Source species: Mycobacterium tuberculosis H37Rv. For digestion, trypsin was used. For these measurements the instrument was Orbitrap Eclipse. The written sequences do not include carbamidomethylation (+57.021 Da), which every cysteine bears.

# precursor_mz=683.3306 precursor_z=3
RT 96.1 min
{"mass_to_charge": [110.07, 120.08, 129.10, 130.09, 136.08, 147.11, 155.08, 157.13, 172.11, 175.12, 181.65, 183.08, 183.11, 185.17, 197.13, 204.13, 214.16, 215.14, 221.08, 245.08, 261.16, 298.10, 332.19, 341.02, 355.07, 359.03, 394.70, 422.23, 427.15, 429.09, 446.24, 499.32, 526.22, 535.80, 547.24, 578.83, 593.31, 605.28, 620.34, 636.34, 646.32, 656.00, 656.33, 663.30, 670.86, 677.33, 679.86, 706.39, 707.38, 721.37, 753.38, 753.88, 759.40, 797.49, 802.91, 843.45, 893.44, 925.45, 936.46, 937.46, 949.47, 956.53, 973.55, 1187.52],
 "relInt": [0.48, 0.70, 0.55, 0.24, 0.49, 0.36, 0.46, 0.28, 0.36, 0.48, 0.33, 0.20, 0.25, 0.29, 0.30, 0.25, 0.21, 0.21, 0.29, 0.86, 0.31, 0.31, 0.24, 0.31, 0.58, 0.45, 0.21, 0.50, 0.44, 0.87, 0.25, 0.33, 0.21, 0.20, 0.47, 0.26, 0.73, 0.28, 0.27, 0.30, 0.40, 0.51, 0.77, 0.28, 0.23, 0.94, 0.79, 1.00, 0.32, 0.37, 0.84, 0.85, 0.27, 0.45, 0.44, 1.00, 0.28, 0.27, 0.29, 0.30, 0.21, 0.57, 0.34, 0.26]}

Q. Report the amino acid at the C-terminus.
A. K, that is, lysine.

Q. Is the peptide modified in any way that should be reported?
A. Yes, namely oxidation on M6.

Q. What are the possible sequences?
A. {"QADEVM[+15.9949]SDSLLHLFNAGGK": 0.99}

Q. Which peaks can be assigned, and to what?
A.
ion	m/z
imm H	110.07
imm F	120.08
y(1)-H2O	129.10
y(1)-NH3	130.09
y(1)	147.11
a(2)	172.11
b(2)-NH3	183.08
y(2)	204.13
internal DE	245.08
y(3)	261.16
b(3)-NH3	298.10
y(4)	332.19
y(8)++	422.23
b(4)-NH3	427.15
y(5)	446.24
b(5)-NH3	526.22
y(11)++	578.83
y(6)	593.31
y(12)++	636.34
y(13)-H2O++	670.86
precursor-H2O+++	677.33
y(13)++	679.86
y(7)	706.39
y(14)-CH4SO++	721.37
y(14)++	753.38
y(14)++ isotope	753.88
y(15)++	802.91
y(8)	843.45
y(9)	956.53
b(11)-H2O	1187.52

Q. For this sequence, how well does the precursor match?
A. Theory gives m/z 683.3300; the error is then +0.9 ppm.